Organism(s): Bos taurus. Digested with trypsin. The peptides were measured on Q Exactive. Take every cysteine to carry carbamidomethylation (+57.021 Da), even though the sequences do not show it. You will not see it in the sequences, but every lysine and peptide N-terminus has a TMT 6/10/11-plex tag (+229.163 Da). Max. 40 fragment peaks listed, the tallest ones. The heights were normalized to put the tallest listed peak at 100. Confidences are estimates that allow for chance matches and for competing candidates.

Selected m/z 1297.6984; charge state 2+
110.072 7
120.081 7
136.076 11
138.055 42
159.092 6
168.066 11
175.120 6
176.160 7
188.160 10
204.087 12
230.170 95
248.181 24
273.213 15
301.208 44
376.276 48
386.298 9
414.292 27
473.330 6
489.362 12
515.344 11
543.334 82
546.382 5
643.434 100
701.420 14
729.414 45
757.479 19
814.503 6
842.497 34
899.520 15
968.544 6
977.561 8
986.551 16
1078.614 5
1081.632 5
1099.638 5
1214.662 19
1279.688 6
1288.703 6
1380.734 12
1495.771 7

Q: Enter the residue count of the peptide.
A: The peptide has 21 residues.

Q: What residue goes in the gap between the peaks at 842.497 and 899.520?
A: The residue matching the gap of 57.023 is glycine (G), residue mass 57.021.

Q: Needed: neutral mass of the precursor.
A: Multiplying (m/z − 1.00728) by 2 gives a neutral mass of 2593.382 Da.

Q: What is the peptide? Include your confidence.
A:
1. ALEWLGSIDTGGSTGYNPGLK: very high, 99%

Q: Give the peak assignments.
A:
- y1 +K, 376.276
- y2 +L, 489.362
- y3 +G, 546.382
- y4 +P, 643.434
- y5 +N, 757.479
- y7 +GY, 977.561
- y8 +T, 1078.614
- y11 +GGS, 1279.688
- y12 +T, 1380.734
- y13 +D, 1495.771
- b1 +A, 301.208
- b2 +L, 414.292
- b3 +E, 543.334
- b4 +W, 729.414
- b5 +L, 842.497
- b6 +G, 899.520
- b7 +S, 986.551
- b8 +I, 1099.638
- b9 +D, 1214.662
- b7-H2O, 968.544
- b8-H2O, 1081.632
- a1, 273.213
- a2, 386.298
- a3, 515.344
- a4, 701.420
- a5, 814.503
- p-H2O++, 1288.703
- immonium Y, 136.076
- immonium W, 159.092
- whole tag, 230.170

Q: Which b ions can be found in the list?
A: b1, b2, b3, b4, b5, b6, b7, b8 and b9.